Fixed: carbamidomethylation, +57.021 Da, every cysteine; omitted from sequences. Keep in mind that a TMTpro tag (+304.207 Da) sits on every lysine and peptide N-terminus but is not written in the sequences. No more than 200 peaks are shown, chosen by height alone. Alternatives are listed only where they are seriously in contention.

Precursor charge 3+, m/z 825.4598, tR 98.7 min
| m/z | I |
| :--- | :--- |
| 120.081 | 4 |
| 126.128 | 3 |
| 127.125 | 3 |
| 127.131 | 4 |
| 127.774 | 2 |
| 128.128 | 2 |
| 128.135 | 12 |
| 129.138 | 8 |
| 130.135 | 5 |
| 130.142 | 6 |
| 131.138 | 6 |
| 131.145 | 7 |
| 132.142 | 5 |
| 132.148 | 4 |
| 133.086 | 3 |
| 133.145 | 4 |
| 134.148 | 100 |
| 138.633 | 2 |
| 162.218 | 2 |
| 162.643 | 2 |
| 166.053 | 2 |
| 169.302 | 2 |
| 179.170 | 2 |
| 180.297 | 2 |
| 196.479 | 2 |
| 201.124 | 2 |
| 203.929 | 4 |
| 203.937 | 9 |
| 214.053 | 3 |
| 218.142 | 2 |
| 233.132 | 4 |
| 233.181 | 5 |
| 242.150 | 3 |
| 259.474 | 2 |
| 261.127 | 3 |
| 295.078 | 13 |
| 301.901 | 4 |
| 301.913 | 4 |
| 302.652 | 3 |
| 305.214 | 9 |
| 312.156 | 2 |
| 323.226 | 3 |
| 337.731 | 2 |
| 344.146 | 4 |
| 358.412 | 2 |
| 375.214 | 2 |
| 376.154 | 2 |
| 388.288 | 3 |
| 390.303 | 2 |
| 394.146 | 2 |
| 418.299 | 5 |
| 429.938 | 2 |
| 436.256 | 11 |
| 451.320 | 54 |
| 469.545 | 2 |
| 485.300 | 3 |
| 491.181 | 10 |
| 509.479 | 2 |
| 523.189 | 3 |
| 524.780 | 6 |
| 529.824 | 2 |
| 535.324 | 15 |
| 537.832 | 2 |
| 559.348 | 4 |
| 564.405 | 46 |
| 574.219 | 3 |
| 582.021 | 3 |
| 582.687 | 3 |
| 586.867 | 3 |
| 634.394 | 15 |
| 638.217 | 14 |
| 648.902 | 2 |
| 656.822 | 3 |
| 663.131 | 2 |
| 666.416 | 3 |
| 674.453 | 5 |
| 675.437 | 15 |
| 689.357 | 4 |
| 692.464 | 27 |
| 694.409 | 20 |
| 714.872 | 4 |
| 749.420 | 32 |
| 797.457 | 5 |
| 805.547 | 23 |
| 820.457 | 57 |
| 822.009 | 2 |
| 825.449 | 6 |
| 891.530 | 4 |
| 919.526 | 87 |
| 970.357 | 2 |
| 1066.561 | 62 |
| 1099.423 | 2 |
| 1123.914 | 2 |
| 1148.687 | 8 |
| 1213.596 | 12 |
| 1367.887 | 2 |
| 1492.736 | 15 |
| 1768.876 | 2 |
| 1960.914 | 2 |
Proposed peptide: MVVDAVM[Oxidation]M[Oxidation]LDDLLQLK
Confidence: very strong
Competing matches: none close
Modifications: oxidation on M7 and oxidation on M8
Calculated mass: 2473.3491 Da
Share of listed intensity explained: 78%
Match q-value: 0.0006
Assigned peaks: 134.148 reporter, 919.526 b6+, 1066.561 b7+, 820.457 b5+, 451.320 y1+, 564.405 y2+, 749.420 b4+, 692.464 y3+, 805.547 y4+, 675.437 y3-NH3+, 535.324 b2+, 634.394 b3+, 1492.736 b11-CH4SO+, 295.078 int. M[Oxidation]M[Oxidation], 1213.596 b8+, 128.135 reporter, 436.256 b1+, 491.181 int. M[Oxidation]LDD, 305.214 tag ion, 129.138 reporter, 1148.687 y7+, 131.145 reporter, 130.142 reporter, 131.138 reporter, 674.453 y3-H2O+, 132.142 reporter, 130.135 reporter, 133.145 reporter, 132.148 reporter, 127.131 reporter, 891.530 a6+, 233.132 int. M[Oxidation]L-CO, 344.146 int. LDD, 523.189 int. M[Oxidation]M[Oxidation]LD, 242.150 int. LQ, 127.125 reporter, 261.127 int. M[Oxidation]L, 126.128 reporter, 128.128 reporter, 376.154 int. M[Oxidation]LD, 394.146 int. VM[Oxidation]M[Oxidation]

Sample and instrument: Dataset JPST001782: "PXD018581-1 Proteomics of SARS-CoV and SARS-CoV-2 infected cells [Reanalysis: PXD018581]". Sample conditions: organism: Homo sapiens; strain: H1299; material: cells. Proteolysis: trypsin. The mass spectrometer used for acquisition was Q Exactive HF-X.